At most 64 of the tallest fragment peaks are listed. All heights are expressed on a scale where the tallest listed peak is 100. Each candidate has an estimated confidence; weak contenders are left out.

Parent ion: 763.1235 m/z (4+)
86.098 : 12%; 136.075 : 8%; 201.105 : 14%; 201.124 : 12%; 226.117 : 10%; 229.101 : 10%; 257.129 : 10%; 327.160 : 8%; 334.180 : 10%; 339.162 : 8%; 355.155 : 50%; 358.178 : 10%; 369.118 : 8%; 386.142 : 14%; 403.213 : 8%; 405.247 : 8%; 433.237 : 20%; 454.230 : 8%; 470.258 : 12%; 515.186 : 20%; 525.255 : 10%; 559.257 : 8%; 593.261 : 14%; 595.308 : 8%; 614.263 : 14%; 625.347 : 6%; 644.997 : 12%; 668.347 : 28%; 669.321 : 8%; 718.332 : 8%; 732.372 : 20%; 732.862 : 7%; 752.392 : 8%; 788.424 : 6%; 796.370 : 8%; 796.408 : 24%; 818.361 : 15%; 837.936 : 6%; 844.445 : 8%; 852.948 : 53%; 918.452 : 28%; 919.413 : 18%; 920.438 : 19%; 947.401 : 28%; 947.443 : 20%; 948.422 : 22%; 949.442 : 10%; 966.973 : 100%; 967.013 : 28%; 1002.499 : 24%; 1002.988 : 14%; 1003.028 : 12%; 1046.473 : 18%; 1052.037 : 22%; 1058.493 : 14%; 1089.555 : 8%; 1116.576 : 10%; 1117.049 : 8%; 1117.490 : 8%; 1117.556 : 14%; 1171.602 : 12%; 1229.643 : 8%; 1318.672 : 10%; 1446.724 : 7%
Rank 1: LGYVC[Carbamidomethyl]PQEVAPMLQQFIRPWC[Carbamidomethyl]TSLR
How sure: probable
Close rivals: -
Modified residues: carbamidomethylation on C5 and carbamidomethylation on C21; Precursor error: -16.0 ppm; Matched intensity: 46%; Backbone bonds with an ion: 12 of 24; Precursor neutral mass: 3048.465 Da
Peak annotations: 668.347 y10++ | 732.372 y11++ | 796.408 y12++ | 852.948 y13++ | 918.452 y14++ | 967.013 y15++ | 644.997 y15+++ | 1002.499 y16++ | 1052.037 y17++ | 1116.576 y18++ | 334.180 b3 | 433.237 b4 | 593.261 b5 | 947.443 b8 | 1046.473 b9 | 1117.556 b10 | 1058.493 y8-NH3 | 1171.602 y9-NH3 | 1318.672 y10-NH3 | 1446.724 y11-NH3 | 844.445 y13-NH3++ | 405.247 a4 | 454.230 PQEV internal | 515.186 C[Carbamidomethyl]PQE internal | 86.098 immonium L/I | 136.075 immonium Y

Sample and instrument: Taxon: Homo sapiens. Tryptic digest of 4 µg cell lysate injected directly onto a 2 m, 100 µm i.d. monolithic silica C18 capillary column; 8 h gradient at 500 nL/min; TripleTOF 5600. Experimental condition: strain: 201B7 induced pluripotent stem cell line (passage 32); material: cell lysate tryptic digest. The digest was prepared with trypsin. Acquired on TripleTOF 5600.